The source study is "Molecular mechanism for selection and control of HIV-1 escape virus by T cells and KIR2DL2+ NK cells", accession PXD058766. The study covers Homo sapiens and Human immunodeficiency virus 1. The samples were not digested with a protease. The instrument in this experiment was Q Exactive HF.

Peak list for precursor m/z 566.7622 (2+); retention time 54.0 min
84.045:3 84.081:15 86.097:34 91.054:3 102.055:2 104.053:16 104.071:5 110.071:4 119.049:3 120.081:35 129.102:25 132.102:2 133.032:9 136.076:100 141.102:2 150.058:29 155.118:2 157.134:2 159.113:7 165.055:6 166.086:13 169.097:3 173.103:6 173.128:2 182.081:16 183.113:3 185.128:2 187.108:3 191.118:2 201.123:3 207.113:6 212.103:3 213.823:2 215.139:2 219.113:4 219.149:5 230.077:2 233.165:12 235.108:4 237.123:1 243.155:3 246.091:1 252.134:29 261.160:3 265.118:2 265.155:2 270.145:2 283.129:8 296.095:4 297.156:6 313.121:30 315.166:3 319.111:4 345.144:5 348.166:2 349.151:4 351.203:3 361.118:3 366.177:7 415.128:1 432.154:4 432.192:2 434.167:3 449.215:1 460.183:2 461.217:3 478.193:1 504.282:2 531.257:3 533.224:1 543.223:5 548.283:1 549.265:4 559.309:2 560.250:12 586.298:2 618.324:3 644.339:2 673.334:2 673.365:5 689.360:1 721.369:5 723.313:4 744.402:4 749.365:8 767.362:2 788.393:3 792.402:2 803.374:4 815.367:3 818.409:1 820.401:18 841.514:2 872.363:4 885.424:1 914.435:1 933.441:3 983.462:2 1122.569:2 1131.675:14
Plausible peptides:
- FLKDNMAYM: near certain, 99%
Mods: none; Elemental formula: C51H77N11O14S2; Calculated monoisotopic mass: 1131.5093 Da; Bonds covered: 6 of 8; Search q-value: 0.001; Precursor neutral mass: 1131.510 Da
Peak labels:
y1	150.06
y2	313.12
y7	872.36
b2	261.16
b4	504.28
b5	618.32
b6	749.37
b7	820.40
b8	983.46
b6-H2O^2	366.18
b7-NH3	803.37
a2	233.17
a6	721.37
a7	792.40
internal AY-CO	207.11
internal DN	230.08
internal AY	235.11
internal NM	246.09
internal DNM	361.12
internal DNMA	432.15
immonium K-NH3	84.08
immonium L/I	86.10
immonium M	104.05
immonium F	120.08
immonium Y	136.08